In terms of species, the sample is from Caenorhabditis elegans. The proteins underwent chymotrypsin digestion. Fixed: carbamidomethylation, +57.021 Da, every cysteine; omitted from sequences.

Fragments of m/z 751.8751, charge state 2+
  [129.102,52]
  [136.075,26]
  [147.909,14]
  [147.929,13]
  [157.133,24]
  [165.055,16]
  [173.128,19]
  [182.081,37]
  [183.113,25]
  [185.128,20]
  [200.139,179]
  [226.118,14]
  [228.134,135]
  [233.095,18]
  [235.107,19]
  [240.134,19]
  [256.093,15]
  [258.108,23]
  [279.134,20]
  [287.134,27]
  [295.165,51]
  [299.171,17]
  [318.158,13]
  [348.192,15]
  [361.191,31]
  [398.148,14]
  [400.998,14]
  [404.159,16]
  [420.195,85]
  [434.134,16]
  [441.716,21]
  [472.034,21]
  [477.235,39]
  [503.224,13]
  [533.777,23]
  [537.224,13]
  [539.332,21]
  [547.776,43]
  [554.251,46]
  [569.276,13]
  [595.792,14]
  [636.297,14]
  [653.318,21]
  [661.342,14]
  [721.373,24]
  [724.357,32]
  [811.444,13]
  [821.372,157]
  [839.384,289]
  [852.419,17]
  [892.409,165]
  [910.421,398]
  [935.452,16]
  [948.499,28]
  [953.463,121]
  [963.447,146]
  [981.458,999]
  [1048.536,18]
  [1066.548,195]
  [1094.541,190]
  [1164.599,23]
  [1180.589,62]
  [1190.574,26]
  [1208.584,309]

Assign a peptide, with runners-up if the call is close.
EMHRVADAAINIY
Reliability: 99%
Not ruled out: none

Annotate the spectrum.
ion	m/z
y1	182.081
y2	295.165
b3	398.148
b4	554.251
b5	653.318
b6	724.357
b7	839.384
b7++	420.195
b8	910.421
b9	981.458
b10	1094.541
b10++	547.776
b11	1208.584
b12++	661.342
b4-NH3	537.224
b5-NH3	636.297
b7-H2O	821.372
b8-H2O	892.409
b9-H2O	963.447
b11-H2O	1190.574
b11-H2O++	595.792
a2	233.095
a9	953.463
a10	1066.548
a11	1180.589
int(AI-CO)	157.133
int(AI)	185.128
int(IN-CO)	200.139
int(IN)	228.134
int(ADA)	258.108
int(AIN)	299.171
imm(Y)	136.075